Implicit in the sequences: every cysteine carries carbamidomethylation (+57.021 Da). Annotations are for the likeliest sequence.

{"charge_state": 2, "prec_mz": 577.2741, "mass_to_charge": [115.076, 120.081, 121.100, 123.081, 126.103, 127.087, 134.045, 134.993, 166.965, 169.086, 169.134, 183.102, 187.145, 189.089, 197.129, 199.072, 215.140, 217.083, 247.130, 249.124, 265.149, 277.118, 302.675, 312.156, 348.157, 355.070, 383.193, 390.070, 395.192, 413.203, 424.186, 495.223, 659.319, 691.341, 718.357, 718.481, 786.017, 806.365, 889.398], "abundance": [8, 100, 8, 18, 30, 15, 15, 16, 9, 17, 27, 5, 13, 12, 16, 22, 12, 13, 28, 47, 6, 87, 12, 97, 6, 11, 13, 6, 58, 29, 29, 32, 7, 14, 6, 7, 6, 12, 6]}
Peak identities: y1 (134.045); y2 (247.130); y6 (659.319); b2 (277.118); b3 (424.186); b4 (495.223); b6 (691.341); b7 (806.365); b8-H2O (889.398); a2 (249.124); internal PV-CO (169.134); internal TI-CO (187.145); internal PV (197.129); internal DT-H2O (199.072); internal TI (215.140); internal DT (217.083); internal PVD (312.156); internal EFA (348.157); internal APVD (383.193); internal PVDT (413.203); immonium F (120.081)
Sequence: FEFAPVDTID 99%
Modified residues: none
Formula: C54H76N10O18
Theoretical neutral mass: 1152.5339 Da
Bonds covered: 7 of 9
Residues whose order the peaks leave open: F1-E2, P5-V6

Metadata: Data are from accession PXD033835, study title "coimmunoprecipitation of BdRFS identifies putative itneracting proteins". Organism(s): Brachypodium distachyon. The sample: material: leaf; health: healthy; extract: co-immunoprecipitation eluate, in-gel trypsin digest. The protein sample was treated with trypsin for digestion. The instrument was Q Exactive HF. Charge deconvolution was applied to those fragments whose charge was readable.